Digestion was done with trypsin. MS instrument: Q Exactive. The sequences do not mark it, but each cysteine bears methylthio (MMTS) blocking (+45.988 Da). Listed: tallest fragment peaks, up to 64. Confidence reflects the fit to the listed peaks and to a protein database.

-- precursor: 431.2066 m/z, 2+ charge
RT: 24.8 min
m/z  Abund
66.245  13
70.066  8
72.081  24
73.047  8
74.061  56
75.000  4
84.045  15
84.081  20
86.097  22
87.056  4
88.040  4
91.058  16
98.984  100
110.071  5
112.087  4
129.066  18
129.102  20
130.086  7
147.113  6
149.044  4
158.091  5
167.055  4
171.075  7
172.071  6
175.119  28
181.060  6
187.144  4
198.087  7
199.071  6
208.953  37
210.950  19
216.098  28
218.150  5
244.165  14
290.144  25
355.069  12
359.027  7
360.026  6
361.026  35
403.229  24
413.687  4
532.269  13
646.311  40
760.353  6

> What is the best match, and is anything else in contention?
TNNELDR - 0.99

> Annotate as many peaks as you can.
74.061: a1, 84.045: immonium E-H2O, 86.097: immonium L/I, 87.056: immonium N, 88.040: immonium D, 112.087: immonium R-NH3, 158.091: y1-NH3, 175.119: y1, 198.087: b2-H2O, 199.071: b2-NH3, 216.098: b2, 290.144: y2, 403.229: y3, 532.269: y4, 646.311: y5, 760.353: y6

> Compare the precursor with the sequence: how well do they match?
By calculation the m/z is 431.2067, which means an error of -0.2 ppm.

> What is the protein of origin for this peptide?
Anthranilate synthase component 1 (TRP2, P00899), residues 68 to 74.

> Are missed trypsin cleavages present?
Zero missed sites.